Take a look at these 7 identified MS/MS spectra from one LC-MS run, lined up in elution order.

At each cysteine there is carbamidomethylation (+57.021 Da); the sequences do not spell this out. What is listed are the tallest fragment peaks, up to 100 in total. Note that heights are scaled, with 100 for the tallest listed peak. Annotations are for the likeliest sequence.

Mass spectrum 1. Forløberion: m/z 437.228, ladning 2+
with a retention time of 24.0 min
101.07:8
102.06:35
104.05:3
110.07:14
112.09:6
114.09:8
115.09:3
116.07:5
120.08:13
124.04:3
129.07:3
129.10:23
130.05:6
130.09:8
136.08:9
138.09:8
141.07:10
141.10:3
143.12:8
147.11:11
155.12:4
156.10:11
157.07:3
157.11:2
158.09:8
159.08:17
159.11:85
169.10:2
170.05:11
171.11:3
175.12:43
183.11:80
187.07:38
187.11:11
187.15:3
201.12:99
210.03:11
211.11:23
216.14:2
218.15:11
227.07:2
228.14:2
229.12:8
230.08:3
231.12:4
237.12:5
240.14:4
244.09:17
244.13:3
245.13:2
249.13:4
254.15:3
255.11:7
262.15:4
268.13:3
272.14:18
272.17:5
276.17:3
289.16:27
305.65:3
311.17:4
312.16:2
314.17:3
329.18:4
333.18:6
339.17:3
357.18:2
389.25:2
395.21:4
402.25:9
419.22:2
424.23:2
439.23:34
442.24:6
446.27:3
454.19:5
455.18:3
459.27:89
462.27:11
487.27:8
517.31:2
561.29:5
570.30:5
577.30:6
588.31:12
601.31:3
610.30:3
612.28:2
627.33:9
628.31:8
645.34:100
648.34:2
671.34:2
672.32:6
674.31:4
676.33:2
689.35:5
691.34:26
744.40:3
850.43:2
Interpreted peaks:
- a1, 102.06
- immonium R-NH3, 112.09
- int GI-CO, 143.12
- y1-H2O, 157.11
- y1-NH3, 158.09
- int GE-CO, 159.08
- int GI, 171.11
- y1, 175.12
- int GE, 187.07
- a2, 201.12
- b2-H2O, 211.11
- int IN, 228.14
- b2, 229.12
- int GEG, 244.09
- b3-H2O, 268.13
- y2-NH3, 272.14
- y2, 289.16
- y6-H2O++, 314.17
- int GEGI, 357.18
- y3, 402.25
- y4-NH3, 442.24
- b5-H2O, 454.19
- y4, 459.27
- y5-H2O, 570.30
- y5, 588.31
- y6-H2O, 627.33
- y6-NH3, 628.31
- y6, 645.34
- y7, 744.40
Suggested sequence: EVGEGINR, high, 99%
Chemical formula: C35H60N12O14
Theoretical neutral mass: 872.4352 Da
Bonds covered: 7 of 7
Protein: D-xylose reductase [NAD(P)H] (GRE3, A0A1D8PNK3)

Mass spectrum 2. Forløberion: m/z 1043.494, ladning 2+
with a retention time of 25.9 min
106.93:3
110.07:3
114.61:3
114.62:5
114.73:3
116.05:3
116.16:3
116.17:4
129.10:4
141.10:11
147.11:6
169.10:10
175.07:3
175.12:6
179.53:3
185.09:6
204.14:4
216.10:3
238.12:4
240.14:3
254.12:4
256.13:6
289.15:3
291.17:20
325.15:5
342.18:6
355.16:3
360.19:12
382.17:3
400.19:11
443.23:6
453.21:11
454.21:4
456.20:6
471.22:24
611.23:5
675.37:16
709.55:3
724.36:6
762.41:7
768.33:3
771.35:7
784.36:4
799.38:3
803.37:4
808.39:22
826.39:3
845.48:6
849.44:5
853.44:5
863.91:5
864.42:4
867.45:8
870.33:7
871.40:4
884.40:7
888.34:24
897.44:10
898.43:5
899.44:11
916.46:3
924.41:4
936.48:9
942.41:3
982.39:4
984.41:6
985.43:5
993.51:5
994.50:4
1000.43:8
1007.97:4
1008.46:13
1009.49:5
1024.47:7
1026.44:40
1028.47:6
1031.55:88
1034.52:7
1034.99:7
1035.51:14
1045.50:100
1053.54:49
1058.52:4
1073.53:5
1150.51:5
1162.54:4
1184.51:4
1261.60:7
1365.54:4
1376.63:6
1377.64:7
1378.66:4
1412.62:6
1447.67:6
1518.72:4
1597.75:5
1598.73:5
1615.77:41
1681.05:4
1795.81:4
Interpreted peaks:
- immonium H, 110.07
- y1-H2O, 129.10
- a2, 141.10
- y1, 147.11
- b2, 169.10
- y2, 204.14
- b3-H2O, 238.12
- b3, 256.13
- y3, 291.17
- b4-H2O, 325.15
- int PAAD, 355.16
- int PSSQ, 400.19
- a5, 443.23
- b5-H2O, 453.21
- b5, 471.22
- y7, 675.37
- y8, 762.41
- y17-H2O++, 799.38
- y17++, 808.39
- y9, 849.44
- y18-NH3++, 863.91
- b19++, 898.43
- y10, 936.48
- y21++, 1007.97
- prec-NH3++, 1034.99
- y11, 1073.53
- b12, 1150.51
- y13, 1261.60
- y14, 1376.63
- y15, 1447.67
- y16, 1518.72
- y17-H2O, 1597.75
- y17-NH3, 1598.73
- y17, 1615.77
- b19, 1795.81
Suggested sequence: APSSQPAADSTHSSSPSSISGK, high, 99%
Chemical formula: C84H136N26O36
Theoretical neutral mass: 2084.9611 Da
Bonds covered: 16 of 21
Protein: Uncharacterized protein (CAALFM_C111200WA, A0A1D8PF42)

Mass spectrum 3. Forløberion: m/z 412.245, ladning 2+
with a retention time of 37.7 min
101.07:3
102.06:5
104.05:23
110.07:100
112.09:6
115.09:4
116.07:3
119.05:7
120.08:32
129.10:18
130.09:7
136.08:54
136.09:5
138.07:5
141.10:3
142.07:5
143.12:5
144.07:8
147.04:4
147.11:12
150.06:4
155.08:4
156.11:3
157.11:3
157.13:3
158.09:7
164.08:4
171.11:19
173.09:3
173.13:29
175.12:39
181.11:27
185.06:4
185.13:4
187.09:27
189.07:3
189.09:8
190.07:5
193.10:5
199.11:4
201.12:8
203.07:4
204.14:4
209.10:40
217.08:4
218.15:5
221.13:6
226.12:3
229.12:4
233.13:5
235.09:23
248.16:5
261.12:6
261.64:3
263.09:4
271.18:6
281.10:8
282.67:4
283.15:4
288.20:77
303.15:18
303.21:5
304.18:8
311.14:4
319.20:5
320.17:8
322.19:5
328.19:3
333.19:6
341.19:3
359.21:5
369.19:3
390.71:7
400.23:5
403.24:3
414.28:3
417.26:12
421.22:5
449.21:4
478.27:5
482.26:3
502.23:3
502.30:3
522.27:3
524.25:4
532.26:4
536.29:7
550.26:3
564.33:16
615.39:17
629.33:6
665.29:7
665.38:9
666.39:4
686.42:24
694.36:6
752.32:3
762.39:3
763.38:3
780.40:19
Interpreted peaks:
- immonium H, 110.07
- immonium R-NH3, 112.09
- y1-H2O, 157.11
- y1-NH3, 158.09
- y1, 175.12
- a2, 181.11
- b2, 209.10
- y2-NH3, 271.18
- y2, 288.20
- b3-H2O, 304.18
- b3, 322.19
- int LVD, 328.19
- y3, 403.24
- y4, 502.30
- b5, 536.29
- y5, 615.39
- y6, 686.42
Suggested sequence: HALVDLR, high, 99%
Chemical formula: C36H62N12O10
Theoretical neutral mass: 822.4712 Da
Bonds covered: 6 of 6
Protein: Aspartokinase (HOM3, A0A1D8PMB8)
Probable co-eluting peptide: YRETDSIDTFNKR [z=4] - y2 303.21, b2 320.17, y3 417.26, y4 564.33, y5 665.38, b6 752.32, y6 780.40

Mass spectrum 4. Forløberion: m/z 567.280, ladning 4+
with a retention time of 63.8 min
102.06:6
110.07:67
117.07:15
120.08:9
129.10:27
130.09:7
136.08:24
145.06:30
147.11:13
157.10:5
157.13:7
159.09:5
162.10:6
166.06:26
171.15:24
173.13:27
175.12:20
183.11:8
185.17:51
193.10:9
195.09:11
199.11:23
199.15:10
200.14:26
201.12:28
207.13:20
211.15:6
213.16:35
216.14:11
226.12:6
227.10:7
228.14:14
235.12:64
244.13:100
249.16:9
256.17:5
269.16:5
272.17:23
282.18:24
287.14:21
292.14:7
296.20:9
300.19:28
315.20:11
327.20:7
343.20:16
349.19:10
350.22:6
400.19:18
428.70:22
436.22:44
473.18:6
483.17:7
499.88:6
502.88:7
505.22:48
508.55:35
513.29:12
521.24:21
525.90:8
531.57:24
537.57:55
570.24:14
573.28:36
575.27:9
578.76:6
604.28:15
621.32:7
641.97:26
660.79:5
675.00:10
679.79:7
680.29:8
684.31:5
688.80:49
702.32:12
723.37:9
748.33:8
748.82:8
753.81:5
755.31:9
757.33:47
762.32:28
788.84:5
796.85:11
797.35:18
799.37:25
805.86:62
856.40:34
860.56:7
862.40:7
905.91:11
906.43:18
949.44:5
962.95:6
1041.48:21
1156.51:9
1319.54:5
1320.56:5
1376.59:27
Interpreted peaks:
- immonium E, 102.06
- immonium H, 110.07
- a2, 117.07
- int GV-CO, 129.10
- immonium Y, 136.08
- b2, 145.06
- int GV, 157.10
- int VV-CO, 171.15
- int LS-CO, 173.13
- y1, 175.12
- int LS-H2O, 183.11
- int VL-CO, 185.17
- int HG, 195.09
- int PE-CO, 199.11
- int VV, 199.15
- int LS, 201.12
- int PH-CO, 207.13
- int LP, 211.15
- int VL, 213.16
- a3, 216.14
- b3-H2O, 226.12
- int PE, 227.10
- int PH, 235.12
- b3, 244.13
- int GVV, 256.17
- int VLS-H2O, 282.18
- y5++, 287.14
- int PHG, 292.14
- int VLS, 300.19
- a4, 315.20
- b4, 343.20
- y3, 349.19
- y7++, 400.19
- y8++, 428.70
- y4, 436.22
- int HGYD, 473.18
- y14+++, 505.22
- y10++, 521.24
- y15+++, 537.57
- int PHGYD, 570.24
- y5, 573.28
- y16+++, 575.27
- y11++, 578.76
- y17+++, 604.28
- y18+++, 641.97
- y19+++, 675.00
- y13-H2O++, 679.79
- y13-NH3++, 680.29
- y6-H2O, 684.31
- y13++, 688.80
- y6, 702.32
- y14-H2O++, 748.33
- y14-NH3++, 748.82
- y14++, 757.33
- y15-H2O++, 796.85
- y15-H2O++ isotope, 797.35
- y7, 799.37
- y15++, 805.86
- y8, 856.40
- y16++, 862.40
- y17++, 905.91
- y10, 1041.48
- y11, 1156.51
- y13, 1376.59
Suggested sequence: SGVVLSLPHGYDGQGPEHSSSR, high, 99%
Chemical formula: C96H148N30O34
Theoretical neutral mass: 2265.0774 Da
Bonds covered: 17 of 21
Protein: 2-oxoglutarate dehydrogenase, mitochondrial (KGD1, A0A1D8PJ26)

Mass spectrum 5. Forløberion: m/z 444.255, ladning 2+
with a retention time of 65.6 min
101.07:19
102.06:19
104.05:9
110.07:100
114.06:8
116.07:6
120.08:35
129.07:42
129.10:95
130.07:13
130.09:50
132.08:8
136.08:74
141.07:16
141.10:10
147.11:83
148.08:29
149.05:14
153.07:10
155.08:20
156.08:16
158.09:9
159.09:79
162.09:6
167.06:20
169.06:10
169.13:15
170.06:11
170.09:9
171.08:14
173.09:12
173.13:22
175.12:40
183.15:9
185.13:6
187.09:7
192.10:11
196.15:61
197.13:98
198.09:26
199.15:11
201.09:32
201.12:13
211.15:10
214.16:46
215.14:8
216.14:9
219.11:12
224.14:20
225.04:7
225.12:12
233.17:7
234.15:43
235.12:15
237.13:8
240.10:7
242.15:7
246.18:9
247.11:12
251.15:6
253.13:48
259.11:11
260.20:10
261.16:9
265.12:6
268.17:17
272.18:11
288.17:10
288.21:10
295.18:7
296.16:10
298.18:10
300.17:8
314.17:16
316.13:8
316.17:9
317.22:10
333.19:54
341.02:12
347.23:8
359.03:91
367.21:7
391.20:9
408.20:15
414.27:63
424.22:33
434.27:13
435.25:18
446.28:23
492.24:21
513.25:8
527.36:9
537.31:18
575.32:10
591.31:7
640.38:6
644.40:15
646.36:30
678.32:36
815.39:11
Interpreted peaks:
- a1, 101.07
- immonium E, 102.06
- y1-H2O, 129.10
- y1-NH3, 130.09
- y1, 147.11
- immonium W, 159.09
- a2, 214.16
- b2-H2O, 224.14
- b2-NH3, 225.12
- b2, 242.15
- b3-H2O, 295.18
- b3-NH3, 296.16
- int IAE, 314.17
- y2-NH3, 316.17
- y2, 333.19
- prec-H2O++, 435.25
- y3, 446.28
- b5-H2O, 537.31
- y4, 575.32
- y5, 646.36
Suggested sequence: QIAEIWK, high, 99%
Chemical formula: C42H66N10O11
Theoretical neutral mass: 886.4913 Da
Bonds covered: 5 of 6
Protein: Nuclear pore protein (CAALFM_C201220WA, A0A1D8PGB0)

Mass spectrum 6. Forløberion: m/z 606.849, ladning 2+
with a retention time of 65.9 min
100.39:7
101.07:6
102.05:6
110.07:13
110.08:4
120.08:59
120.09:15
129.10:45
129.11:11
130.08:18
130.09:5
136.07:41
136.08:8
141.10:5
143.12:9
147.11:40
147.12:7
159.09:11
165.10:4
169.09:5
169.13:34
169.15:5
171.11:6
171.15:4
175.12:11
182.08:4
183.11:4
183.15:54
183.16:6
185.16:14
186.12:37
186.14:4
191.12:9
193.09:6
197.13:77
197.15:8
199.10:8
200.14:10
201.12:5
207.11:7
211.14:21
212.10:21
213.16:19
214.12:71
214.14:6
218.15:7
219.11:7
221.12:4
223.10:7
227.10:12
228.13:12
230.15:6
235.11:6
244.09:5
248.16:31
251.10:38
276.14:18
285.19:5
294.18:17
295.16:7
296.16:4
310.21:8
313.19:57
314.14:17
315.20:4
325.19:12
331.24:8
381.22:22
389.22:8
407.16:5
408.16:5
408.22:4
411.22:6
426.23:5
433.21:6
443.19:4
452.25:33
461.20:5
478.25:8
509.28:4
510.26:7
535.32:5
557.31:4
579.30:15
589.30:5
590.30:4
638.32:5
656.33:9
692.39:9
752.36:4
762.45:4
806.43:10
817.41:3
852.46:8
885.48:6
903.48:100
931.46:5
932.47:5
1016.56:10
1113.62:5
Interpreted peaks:
- b3, 310.21
- int IPN, 325.19
- y8++, 452.25
- y4, 478.25
- y10++, 557.31
- y5, 579.30
- int PNITTE, 656.33
- y6, 692.39
- y7, 806.43
- y8-H2O, 885.48
- y8, 903.48
- y9, 1016.56
- y10, 1113.62
Suggested sequence: VPIPNITTETK, high, 99%
Chemical formula: C54H93N13O18
Theoretical neutral mass: 1211.6762 Da
Bonds covered: 7 of 10
Protein: Ribosome-recycling factor, mitochondrial (CAALFM_CR03950WA, Q5A6S7)

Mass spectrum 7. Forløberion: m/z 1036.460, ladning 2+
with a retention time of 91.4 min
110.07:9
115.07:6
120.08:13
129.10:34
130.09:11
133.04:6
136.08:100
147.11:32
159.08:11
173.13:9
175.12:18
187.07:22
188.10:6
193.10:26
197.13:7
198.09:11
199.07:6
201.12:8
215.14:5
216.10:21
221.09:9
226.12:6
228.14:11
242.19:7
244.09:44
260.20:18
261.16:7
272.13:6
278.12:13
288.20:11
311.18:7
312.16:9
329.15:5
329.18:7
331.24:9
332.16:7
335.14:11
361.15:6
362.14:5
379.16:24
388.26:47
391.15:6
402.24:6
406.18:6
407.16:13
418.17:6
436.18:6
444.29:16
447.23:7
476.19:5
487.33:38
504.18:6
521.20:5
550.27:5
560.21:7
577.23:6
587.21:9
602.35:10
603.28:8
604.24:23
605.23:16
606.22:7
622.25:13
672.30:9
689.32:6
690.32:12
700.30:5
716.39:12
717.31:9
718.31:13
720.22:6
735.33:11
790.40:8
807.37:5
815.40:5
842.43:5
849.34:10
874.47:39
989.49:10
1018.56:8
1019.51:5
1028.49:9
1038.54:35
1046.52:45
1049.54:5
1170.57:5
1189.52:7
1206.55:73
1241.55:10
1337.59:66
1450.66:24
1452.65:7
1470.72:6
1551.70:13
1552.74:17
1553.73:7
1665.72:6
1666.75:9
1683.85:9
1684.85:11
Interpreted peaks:
- y1-H2O, 129.10
- y1-NH3, 130.09
- immonium C(cam), 133.04
- immonium Y, 136.08
- y1, 147.11
- a2, 159.08
- b2, 187.07
- int GY-CO, 193.10
- int TL-H2O, 197.13
- int TL, 215.14
- a3, 216.10
- int GY, 221.09
- int VGA, 228.14
- y2-H2O, 242.19
- b3, 244.09
- y2, 260.20
- int DVG, 272.13
- int YN, 278.12
- int NTL-H2O, 311.18
- int NDV, 329.15
- int NTL, 329.18
- y3, 331.24
- int GYN, 335.14
- a4, 379.16
- y4, 388.26
- int AGYN, 406.18
- b4, 407.16
- int GYNT, 436.18
- y5, 487.33
- b5-NH3, 504.18
- b5, 521.20
- y6, 602.35
- b6-H2O, 604.24
- b6-NH3, 605.23
- b6, 622.25
- y7, 716.39
- b7-NH3, 718.31
- b7, 735.33
- b8-NH3, 849.34
- y9, 874.47
- y10, 989.49
- y11, 1046.52
- y12-NH3, 1189.52
- y12, 1206.55
- y13, 1337.59
- y14, 1450.66
- y15, 1551.70
Suggested sequence: DAGYNTLMCGDGTNDVGALK, high, 99%
Chemical formula: C84H134N24O33S2
Theoretical neutral mass: 2070.8987 Da
Bonds covered: 17 of 19
Protein: Ion-transporting P-type ATPase (SPF1, Q59Q34)

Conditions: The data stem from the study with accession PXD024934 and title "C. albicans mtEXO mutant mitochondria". The sample was sourced from Candida albicans. Sample details: material: isolated mitochondria; extract: FASP trypsin digest. Protease for the digest: trypsin. The peptide ions were fragmented by HCD; the mass spectrometer was LTQ Orbitrap Elite.